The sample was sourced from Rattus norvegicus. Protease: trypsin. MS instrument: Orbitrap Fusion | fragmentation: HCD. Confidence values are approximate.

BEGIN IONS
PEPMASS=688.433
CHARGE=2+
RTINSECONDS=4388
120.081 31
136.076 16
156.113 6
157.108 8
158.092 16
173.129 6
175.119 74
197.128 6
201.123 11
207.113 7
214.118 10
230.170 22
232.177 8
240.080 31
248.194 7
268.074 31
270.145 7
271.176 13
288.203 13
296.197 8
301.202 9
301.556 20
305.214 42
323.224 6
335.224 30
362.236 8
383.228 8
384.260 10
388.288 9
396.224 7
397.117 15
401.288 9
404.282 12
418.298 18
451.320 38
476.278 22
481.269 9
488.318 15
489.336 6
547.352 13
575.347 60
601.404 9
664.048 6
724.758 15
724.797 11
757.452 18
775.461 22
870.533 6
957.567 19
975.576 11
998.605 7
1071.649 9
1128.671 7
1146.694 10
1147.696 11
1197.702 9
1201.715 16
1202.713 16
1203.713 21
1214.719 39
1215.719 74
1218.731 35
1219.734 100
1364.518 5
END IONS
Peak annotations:
157.108,y1-H2O
158.092,y1-NH3
175.119,y1
271.176,y2-NH3
288.203,y2
301.202,y5++
305.214,whole tag
362.236,b1
384.260,y3-NH3
401.288,y3
476.278,b2
488.318,y4
547.352,a3
575.347,b3
601.404,y5
757.452,b5-H2O
775.461,b5
870.533,b6-H2O
957.567,b7-H2O
975.576,b7
Proposed sequence: (tmtpro)-GNVLSLSLLR
Estimated probability: 0.99
Elemental formula: C55[13C]7H111N15[15N]2O17; Theoretical neutral mass: 1374.8519 Da; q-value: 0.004; Source protein: Alpha-mannosidase 2C1 (Man2c1, P21139)